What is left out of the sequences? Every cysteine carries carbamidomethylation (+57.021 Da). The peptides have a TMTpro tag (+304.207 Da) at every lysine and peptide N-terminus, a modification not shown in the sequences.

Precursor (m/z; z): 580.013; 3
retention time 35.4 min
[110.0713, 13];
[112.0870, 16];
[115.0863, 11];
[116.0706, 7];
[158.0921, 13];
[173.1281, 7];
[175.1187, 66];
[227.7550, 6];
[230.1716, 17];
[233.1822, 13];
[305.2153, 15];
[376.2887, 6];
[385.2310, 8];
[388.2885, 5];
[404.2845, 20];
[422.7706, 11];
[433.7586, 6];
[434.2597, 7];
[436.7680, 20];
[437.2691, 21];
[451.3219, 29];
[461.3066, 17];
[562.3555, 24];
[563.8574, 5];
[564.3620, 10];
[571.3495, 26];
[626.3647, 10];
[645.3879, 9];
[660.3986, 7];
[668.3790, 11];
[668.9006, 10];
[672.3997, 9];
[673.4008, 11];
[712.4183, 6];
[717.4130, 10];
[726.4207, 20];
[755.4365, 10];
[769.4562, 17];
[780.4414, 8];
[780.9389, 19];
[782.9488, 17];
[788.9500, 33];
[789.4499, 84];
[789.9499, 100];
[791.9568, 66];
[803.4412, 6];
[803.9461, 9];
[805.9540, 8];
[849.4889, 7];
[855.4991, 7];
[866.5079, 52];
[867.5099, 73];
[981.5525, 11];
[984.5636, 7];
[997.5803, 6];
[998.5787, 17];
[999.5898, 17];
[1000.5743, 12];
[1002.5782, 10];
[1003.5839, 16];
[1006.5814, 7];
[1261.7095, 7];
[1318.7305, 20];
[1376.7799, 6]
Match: VGPSARPPPSLSLR [near certain, 99%]
Modified residues: only the fixed ones
Molecular formula: C71[13C]7H133N21[15N]2O21
Theoretical neutral mass: 1737.0222 Da
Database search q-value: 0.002
Taxon: Homo sapiens
Peptide ends: one end was not made by the enzyme
Identified fragments:
* 112.09 = immonium R-NH3
* 158.09 = y1-NH3
* 175.12 = y1
* 305.22 = tag ion
* 376.29 = a1
* 385.23 = y7 2+
* 404.28 = b1
* 433.76 = y8 2+
* 436.77 = b6 2+
* 437.27 = b6 2+ 13C
* 461.31 = b2
* 645.39 = b4
* 672.40 = y6
* 673.40 = b11-H2O 2+
* 717.41 = b12-NH3 2+
* 769.46 = y7
* 849.49 = y8-NH3
* 855.50 = b6-NH3
* 866.51 = y8

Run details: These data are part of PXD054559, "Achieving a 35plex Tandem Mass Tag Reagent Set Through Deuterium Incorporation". The sample material stems from Homo sapiens. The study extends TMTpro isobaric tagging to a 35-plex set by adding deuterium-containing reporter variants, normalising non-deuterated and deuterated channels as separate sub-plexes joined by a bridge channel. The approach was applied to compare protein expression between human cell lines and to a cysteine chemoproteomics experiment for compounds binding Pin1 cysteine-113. Sample details: material: cells. Proteolytic enzyme: trypsin. Fragmentation used: HCD.